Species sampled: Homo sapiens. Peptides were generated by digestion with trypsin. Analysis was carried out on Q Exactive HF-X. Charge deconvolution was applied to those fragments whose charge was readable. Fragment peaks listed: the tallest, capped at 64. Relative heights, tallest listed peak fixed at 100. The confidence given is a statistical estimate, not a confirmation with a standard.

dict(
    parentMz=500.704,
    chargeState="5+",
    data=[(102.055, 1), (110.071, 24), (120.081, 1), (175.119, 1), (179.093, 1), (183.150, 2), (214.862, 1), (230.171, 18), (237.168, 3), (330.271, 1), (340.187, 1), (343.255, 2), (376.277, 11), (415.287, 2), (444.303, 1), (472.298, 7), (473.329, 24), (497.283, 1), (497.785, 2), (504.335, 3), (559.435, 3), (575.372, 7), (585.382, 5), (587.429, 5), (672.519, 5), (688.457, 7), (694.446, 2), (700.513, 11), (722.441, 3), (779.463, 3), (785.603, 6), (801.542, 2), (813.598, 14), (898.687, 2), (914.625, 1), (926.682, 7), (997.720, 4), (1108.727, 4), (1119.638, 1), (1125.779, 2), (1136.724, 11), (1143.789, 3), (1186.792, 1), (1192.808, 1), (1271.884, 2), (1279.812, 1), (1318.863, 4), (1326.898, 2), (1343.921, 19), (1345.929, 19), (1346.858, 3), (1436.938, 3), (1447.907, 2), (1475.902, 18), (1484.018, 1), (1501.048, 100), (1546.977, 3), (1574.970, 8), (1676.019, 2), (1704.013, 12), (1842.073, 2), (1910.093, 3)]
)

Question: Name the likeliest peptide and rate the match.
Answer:
1) [TMT6plex]-IELHGK[TMT6plex]PIEVEHSVPK[TMT6plex] (99%)

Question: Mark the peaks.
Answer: 473.329 -> y2, 110.071 -> immonium H, 230.171 -> intact tag, 1475.902 -> b9, 1704.013 -> b11, 1136.724 -> b6, 376.277 -> y1, 1574.970 -> b10, 472.298 -> b2, 585.382 -> b3, 1318.863 -> a8, 1108.727 -> a6, 1346.858 -> b8, 237.168 -> y2++, 722.441 -> b4, 1546.977 -> a10, 1910.093 -> b13-H2O, 779.463 -> b5, 1447.907 -> a9, 694.446 -> a4, 1676.019 -> a11, 343.255 -> b1, 340.187 -> internal-PIE, 102.055 -> immonium E, 444.303 -> a2

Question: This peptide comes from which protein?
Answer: Insulin-like growth factor 2 mRNA-binding protein 3 (IGF2BP3, O00425), residues 61 to 76.

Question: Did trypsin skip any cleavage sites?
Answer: No.

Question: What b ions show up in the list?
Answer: b1, b2, b3, b4, b5, b6, b8, b9, b10 and b11.

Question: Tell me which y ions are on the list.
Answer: y1 and y2.